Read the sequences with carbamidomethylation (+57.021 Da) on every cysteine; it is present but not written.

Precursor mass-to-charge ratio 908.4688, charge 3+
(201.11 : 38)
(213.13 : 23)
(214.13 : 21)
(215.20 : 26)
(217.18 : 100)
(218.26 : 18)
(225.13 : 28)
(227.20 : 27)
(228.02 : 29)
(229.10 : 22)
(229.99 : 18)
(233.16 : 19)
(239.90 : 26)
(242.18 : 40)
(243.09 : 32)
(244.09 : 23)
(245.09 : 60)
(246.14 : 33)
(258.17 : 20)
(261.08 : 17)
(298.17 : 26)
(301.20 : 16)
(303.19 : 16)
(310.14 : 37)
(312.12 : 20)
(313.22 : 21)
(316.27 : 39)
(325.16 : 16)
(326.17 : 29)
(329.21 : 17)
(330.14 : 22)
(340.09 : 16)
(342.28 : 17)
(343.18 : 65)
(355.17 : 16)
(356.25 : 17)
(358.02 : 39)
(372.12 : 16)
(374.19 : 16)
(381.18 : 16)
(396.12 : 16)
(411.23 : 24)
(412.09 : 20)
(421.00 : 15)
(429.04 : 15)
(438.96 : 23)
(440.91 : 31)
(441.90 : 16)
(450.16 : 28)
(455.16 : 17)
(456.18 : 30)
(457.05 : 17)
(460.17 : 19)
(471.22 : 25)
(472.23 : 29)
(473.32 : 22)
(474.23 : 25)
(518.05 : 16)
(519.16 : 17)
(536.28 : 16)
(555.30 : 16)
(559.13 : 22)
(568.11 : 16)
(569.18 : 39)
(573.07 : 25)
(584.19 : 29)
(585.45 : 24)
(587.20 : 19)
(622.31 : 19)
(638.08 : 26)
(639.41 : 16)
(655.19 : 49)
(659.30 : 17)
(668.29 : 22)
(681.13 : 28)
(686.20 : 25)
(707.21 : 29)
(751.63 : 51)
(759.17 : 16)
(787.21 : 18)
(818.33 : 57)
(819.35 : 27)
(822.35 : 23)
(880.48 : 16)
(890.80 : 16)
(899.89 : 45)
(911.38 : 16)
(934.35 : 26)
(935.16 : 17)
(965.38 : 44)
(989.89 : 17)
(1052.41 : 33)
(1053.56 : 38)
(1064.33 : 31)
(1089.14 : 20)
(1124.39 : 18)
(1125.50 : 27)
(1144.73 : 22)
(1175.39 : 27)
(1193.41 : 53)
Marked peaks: 343.18 y3 +PAR, 471.22 y4 +Q, 584.19 y5 +I, 655.19 y6 +A, 818.33 y7 +Y, 965.38 y8 +F, 1052.41 y9 +S, 1124.39 y20²⁺, 242.18 b2 +LQ, 313.22 b3 +A, 787.21 b7, 934.35 b8 +F, 228.02 y2-H2O, 819.35 y7 13C, 935.16 b8 13C
Proposed peptides: {"LQAYSSHFPIVELDASFYAIQPAR": "99%"}
Elemental formula: C127H187N31O36 | Intensity explained: 19% | Backbone bonds with an ion: 12 of 23 | Source protein: UPF0759 protein YunF (yunF, O32135) | Location: 26-49 | Species: Bacillus subtilis | Residues the ladder does not order: L1-Q2, S5-H7, P9-A15, P22-R24

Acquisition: Sample from Bacillus subtilis subsp. subtilis NCIB 3610 = ATCC 6051 = DSM 10. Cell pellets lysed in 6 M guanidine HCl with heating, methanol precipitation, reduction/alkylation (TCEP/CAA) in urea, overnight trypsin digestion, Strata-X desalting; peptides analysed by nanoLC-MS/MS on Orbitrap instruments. Sample details: strain: NCIB 3610; material: pellicle biofilm cells; time: 28 h. Cleavage enzyme: trypsin. MS2 fragmentation method: HCD. Low-resolution MS/MS; allow 0.5 m/z on fragment masses.